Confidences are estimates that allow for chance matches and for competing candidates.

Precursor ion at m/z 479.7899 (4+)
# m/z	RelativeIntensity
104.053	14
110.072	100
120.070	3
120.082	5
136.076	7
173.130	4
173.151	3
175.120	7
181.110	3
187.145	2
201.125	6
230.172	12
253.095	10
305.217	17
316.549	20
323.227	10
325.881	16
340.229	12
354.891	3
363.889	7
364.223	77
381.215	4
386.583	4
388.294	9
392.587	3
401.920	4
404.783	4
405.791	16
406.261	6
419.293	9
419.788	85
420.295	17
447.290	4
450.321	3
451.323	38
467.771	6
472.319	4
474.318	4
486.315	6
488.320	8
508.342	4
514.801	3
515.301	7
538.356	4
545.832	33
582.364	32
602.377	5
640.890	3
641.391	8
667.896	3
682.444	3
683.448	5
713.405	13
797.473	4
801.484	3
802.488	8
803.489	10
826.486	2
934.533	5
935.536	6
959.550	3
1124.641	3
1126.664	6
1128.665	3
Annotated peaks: 451.323 [y1 +K(tmtpro)] | 582.364 [y2 +M] | 713.405 [y3 +M] | 826.486 [y4 +L] | 406.261 [b1 +(tmtpro)-T] | 419.788 [b2++ +K(tmtpro)] | 488.320 [b3++ +H] | 325.881 [b3+++] | 545.832 [b4++ +D] | 364.223 [b4+++] | 602.377 [b5++ +L] | 401.920 [b5+++] | 667.896 [b6++ +M] | 253.095 [internal-HD] | 104.053 [immonium M] | 110.072 [immonium H] | 305.217 [tag ion]
Match: (tmtpro)-TK(tmtpro)HDLMMK(tmtpro) (prob. 99%)
Modifications: a TMTpro tag on the N-terminus, a TMTpro tag on K2 and a TMTpro tag on K8
Chemical formula: C66[13C]21H149N15[15N]6O21S2
Mass error: +5.2 ppm
Share of listed intensity explained: 62%
Cleavages seen: 7 of 7
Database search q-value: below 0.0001
From protein: Cleavage and polyadenylation specificity factor subunit 2 (Cpsf2, O35218)
Protein's organism: Mus musculus

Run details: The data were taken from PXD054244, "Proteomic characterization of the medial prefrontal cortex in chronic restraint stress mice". Sample origin: Mus musculus. Recorded for this sample: material: medial prefrontal cortex. Cleavage enzyme: trypsin. The instrument used was Orbitrap Fusion Lumos.